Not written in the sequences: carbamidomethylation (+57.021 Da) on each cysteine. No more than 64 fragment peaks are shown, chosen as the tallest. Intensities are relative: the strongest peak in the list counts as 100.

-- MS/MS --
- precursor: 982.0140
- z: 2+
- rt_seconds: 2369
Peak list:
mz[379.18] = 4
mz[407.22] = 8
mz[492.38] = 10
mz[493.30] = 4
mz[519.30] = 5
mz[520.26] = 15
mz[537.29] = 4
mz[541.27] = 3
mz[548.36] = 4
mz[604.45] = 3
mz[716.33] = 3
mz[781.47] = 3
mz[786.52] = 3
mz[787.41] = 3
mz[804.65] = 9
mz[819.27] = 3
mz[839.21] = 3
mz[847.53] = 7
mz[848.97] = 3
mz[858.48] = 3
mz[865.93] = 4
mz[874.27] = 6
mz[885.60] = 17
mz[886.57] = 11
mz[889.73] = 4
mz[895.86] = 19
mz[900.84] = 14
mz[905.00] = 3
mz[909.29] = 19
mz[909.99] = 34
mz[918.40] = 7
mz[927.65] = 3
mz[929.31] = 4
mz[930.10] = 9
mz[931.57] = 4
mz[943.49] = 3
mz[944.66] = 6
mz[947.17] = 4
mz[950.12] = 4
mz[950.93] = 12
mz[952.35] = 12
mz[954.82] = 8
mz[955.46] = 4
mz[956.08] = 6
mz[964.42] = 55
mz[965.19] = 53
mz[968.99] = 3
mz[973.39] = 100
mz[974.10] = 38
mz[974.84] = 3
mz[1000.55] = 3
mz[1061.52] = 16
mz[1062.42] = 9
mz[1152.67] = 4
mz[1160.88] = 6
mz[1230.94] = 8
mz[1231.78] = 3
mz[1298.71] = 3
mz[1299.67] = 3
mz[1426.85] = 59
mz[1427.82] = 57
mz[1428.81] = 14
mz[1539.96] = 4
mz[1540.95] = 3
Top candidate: QGTHLPVMVDVTHSTGRK, confident
Theoretical neutral mass: 1962.0105 Da | Matched intensity: 47% | Source protein: DAHP synthetase-chorismate mutase (NWMN_1630, A0A0H3K927) | Protein positions: 284-301 | Species: Staphylococcus aureus
Annotated peaks:
407.22: b4-NH3
519.30: b5-H2O
520.26: b5-NH3
537.29: b5
548.36: y5
716.33: b7-NH3
786.52: y7
839.21: y15++
847.53: b8-NH3
885.60: y8
886.57: y8 iso1
889.73: y16++
909.29: b17++ or y17-H2O++
973.39: p-H2O++
1000.55: y9
1061.52: b10-NH3
1062.42: b10-NH3 iso1
1426.85: y13
1427.82: y13 iso1
1539.96: y14
1540.95: y14 iso1

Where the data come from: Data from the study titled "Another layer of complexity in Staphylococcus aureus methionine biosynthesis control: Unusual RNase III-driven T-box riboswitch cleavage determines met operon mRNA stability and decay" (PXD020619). Sample from Staphylococcus aureus subsp. aureus str. Newman. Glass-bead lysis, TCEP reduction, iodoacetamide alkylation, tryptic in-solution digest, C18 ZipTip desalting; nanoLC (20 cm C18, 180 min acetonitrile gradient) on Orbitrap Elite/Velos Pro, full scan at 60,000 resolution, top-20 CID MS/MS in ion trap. Experimental condition: strain: Newman; material: cells; medium: chemically defined medium without methionine; treatment: methionine addition after methionine deprivation; dose: 10 mM methionine; time: 60 min after methionine addition; method: Orbitrap Elite, label-free. Digestion of the proteins employed trypsin. Ion dissociation was performed by CID. The fragment scans are low resolution (about ±0.5 m/z).